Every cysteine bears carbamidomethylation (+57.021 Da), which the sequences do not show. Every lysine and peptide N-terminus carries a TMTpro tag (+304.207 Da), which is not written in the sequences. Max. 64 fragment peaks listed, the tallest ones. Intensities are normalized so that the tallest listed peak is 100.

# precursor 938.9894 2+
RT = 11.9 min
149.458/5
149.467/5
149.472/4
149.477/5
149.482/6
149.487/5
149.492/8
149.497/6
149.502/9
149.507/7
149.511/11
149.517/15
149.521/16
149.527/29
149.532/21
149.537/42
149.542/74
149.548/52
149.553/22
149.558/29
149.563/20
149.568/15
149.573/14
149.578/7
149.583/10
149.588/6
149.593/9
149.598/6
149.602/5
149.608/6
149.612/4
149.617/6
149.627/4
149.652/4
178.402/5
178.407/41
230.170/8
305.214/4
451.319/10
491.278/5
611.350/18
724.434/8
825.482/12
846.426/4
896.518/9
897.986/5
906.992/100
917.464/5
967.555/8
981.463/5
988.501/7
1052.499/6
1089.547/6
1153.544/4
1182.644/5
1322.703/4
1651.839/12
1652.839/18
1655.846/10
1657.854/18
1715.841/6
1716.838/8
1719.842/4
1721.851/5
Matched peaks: 451.319 [y1 +K], 611.350 [y2 +C], 724.434 [y3 +I], 825.482 [y4 +T], 896.518 [y5 +A], 967.555 [y6 +A], 1182.644 [y8 +SQ], 491.278 [b2 +GE], 981.463 [b7], 1052.499 [b8 +A], 1153.544 [b9 +T], 1322.703 [y10-CH4SO], 846.426 [b6-CH4SO], 917.464 [b7-CH4SO], 988.501 [b8-CH4SO], 1089.547 [b9-CH4SO], 906.992 [prec-CH4SO^2], 305.214 [intact tag]
Top candidate: GEGM[Oxidation]SQAATICK
Match probability: 90%
Mods: oxidation on M4 | Theoretical neutral mass: 1875.9680 Da | Backbone bonds with an ion: 8 of 11 | Protein match: Fumarylacetoacetase (FAH, P16930) | Protein positions: 305-316 | Observed mass: 1875.964 Da | Order taken from the database: G1-E2, G3-M4, S5-Q6

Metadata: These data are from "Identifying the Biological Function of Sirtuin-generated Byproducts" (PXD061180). The sample comes from Homo sapiens. Sample details: strain: HCT116; material: cell lysate; extract: soluble fraction after 48-58 °C heat gradient; multiplexed treatments: water control, O-acetyl-ADP-ribose, ADP-ribose, nicotinamide, NAD, AMP (1 mM each). Digestion was done with trypsin. The measurements used Orbitrap Fusion Lumos as the mass spectrometer and HCD for fragmentation.